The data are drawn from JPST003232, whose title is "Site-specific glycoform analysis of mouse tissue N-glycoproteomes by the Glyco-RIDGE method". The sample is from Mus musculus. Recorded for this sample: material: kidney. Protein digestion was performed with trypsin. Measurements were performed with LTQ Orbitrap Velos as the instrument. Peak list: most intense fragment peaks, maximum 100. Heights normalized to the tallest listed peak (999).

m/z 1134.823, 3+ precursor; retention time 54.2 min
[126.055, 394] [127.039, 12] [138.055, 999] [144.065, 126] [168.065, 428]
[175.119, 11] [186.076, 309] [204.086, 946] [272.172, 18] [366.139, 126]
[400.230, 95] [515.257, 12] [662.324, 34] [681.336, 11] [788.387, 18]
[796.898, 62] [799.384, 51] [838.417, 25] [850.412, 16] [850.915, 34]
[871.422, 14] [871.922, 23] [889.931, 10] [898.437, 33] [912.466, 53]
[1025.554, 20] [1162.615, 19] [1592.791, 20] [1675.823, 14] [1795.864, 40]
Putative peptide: NSTQHIIHFDQPR carrying about 1810 Da of N-glycan of unsettled composition
Confidence in the match: highly likely, 90%
Other possibilities: nothing close
Precursor neutral mass: 3401.447 Da
Peak identities: 138.055 [HexNAc fragment oxonium], 144.065 [HexNAc fragment oxonium], 168.065 [HexNAc-2H2O oxonium], 175.119 [y1], 186.076 [HexNAc-H2O oxonium], 204.086 [HexNAc oxonium], 272.172 [y2], 366.139 [HexHexNAc oxonium], 400.230 [y3], 515.257 [y4], 662.324 [y5], 681.336 [b6], 796.898 [Y0++], 799.384 [y6], 898.437 [Y1++], 912.466 [y7], 1025.554 [y8], 1162.615 [y9], 1592.791 [Y0], 1795.864 [Y1]